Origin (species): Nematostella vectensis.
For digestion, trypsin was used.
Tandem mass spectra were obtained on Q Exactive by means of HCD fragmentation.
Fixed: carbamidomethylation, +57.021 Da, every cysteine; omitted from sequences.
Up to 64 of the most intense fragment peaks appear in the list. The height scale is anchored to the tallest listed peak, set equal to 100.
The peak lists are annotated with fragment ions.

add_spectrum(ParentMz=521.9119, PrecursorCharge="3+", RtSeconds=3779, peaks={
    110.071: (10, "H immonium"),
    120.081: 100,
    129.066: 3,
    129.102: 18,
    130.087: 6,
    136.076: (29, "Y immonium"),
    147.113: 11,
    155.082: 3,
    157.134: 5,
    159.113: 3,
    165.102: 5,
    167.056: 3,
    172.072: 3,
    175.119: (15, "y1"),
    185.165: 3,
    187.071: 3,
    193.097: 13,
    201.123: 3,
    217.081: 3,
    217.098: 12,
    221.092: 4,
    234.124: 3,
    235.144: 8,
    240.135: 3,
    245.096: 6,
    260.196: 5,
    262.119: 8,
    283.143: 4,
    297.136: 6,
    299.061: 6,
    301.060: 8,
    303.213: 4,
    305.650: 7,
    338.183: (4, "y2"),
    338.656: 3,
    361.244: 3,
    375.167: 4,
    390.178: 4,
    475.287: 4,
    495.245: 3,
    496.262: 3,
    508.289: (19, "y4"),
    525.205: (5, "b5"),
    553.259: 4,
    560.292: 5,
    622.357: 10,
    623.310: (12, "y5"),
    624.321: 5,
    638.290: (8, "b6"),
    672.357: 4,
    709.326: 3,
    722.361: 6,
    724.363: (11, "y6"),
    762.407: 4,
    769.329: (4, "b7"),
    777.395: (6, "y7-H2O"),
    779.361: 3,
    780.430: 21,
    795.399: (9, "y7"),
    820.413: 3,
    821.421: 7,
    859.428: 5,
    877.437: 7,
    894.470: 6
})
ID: GSHNELMATDGLYR (confident)
Modifications: none; Molecular formula: C65H102N20O23S; Bonds covered: 8 of 13; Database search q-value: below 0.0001; Protein match: ABC-type xenobiotic transporter (NEMVEDRAFT_v1g237874, A7RFK3); Observed mass: 1562.714 Da; Residues whose order the peaks leave open: G1-E5, G11-L12